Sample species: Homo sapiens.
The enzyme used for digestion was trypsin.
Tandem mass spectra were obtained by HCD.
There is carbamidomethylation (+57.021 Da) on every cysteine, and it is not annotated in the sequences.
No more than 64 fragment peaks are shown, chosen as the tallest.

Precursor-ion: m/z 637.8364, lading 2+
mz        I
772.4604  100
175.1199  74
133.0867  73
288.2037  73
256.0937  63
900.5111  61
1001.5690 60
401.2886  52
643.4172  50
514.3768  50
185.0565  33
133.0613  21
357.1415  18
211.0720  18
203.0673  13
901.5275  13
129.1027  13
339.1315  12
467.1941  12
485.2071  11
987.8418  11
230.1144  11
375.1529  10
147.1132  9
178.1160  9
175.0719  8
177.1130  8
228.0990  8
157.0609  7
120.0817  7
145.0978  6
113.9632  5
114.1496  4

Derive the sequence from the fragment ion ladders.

The 2+ precursor ion, m/z 637.8364, has neutral mass 1273.658 Da.

The y ladder begins at 19.018 (water plus a proton) and is read from the C-terminus:
y1 175.1199: +156.1021 = R
y2 288.2037: +113.0838 = L/I
y3 401.2886: +113.0849 = L/I
y4 514.3768: +113.0882 = L/I
y5 643.4172: +129.0404 = E
y6 772.4604: +129.0432 = E
y7 900.5111: +128.0507 = Q
y8 1001.5690: +101.0579 = T
Interval from the last y ion to the full peptide (MH+): 273.10 = a mass that would fit C(+57.02) + L/I, or S + W

Series: b; read from: N-terminus; start: a proton (1.007):
b2 203.0673: +202.0600 = a mass that would fit A + M, or D + S
b4 375.1529: +172.0856 = a mass that would fit A + T

Between the cleavages of b 203.0673 and y 1001.5690, by the precursor mass: 71.04 = A

These steps get as far as (202.0600 Da)ATQEELLLR, leaving the gaps open. I and L are not distinguished.

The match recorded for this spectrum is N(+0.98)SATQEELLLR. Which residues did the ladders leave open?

202.0600 Da is N(+0.98)S, whose residues add up to 202.059.
Calculated mass 1273.651 Da; observed 1273.658 Da.

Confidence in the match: 99%
Ions assigned:
  175.0719 a2
  175.1199 y1
  185.0565 b2-H2O
  203.0673 b2
  230.1144 internal-TQ
  256.0937 b3-H2O
  288.2037 y2
  357.1415 b4-H2O
  375.1529 b4
  401.2886 y3
  514.3768 y4
  643.4172 y5
  772.4604 y6
  900.5111 y7
  1001.5690 y8